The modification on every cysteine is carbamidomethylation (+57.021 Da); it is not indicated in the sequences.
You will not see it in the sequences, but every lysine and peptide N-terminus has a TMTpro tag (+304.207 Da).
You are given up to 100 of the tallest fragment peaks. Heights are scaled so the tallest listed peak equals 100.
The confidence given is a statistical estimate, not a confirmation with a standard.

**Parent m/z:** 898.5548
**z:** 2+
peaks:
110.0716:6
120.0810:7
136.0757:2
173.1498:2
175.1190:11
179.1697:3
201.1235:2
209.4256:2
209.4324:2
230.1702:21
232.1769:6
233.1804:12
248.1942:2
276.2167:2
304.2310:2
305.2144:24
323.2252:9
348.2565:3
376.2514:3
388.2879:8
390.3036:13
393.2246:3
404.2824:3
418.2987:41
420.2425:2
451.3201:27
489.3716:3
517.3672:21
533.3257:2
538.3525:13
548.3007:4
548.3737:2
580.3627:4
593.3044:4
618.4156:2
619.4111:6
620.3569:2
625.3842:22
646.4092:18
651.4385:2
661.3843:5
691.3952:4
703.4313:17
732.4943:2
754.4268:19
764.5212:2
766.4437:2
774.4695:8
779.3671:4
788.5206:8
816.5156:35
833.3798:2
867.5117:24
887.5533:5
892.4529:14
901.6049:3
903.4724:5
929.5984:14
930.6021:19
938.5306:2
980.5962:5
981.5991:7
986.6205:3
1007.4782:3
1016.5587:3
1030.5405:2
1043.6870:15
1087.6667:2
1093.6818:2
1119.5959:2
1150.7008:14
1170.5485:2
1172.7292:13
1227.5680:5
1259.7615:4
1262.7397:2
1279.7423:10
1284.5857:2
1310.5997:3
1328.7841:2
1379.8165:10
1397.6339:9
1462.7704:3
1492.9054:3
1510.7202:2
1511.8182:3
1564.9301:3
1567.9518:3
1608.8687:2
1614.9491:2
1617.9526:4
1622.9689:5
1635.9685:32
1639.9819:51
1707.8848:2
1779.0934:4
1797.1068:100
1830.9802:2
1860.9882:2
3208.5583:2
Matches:
1. LVEGLIIESSK (firm, 99%)
Mods: only the fixed ones | Molecular formula: C69[13C]14H144N14[15N]4O24 | Error: -0.1 ppm | Explained intensity: 39% | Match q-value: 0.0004 | Protein match: Dematin (DMTN, A0A9F5N100) | Order taken from the database: none
Ions assigned:
* 451.32 = y1 +K
* 538.35 = y2 +S
* 625.38 = y3 +S
* 754.43 = y4 +E
* 867.51 = y5 +I
* 980.60 = y6 +I
* 1093.68 = y7 +L
* 1150.70 = y8 +G
* 1279.74 = y9 +E
* 418.30 = b1 +L
* 517.37 = b2 +V
* 646.41 = b3 +E
* 703.43 = b4 +G
* 816.52 = b5 +L
* 929.60 = b6 +I
* 390.30 = a1
* 489.37 = a2
* 618.42 = a3
* 788.52 = a5
* 901.60 = a6
* 305.21 = intact tag

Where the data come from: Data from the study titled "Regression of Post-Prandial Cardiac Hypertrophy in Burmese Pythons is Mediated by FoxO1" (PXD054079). Sample organism: Python bivittatus. Conditions of this sample: material: heart ventricle tissue; mixed: pooled feeding timepoints (TMT multiplex). The proteins underwent trypsin digestion. Mass spectrometer: Q Exactive HF-X. The peak lists were processed by MaxQuant, which moves fragments of known charge to their 1+ m/z.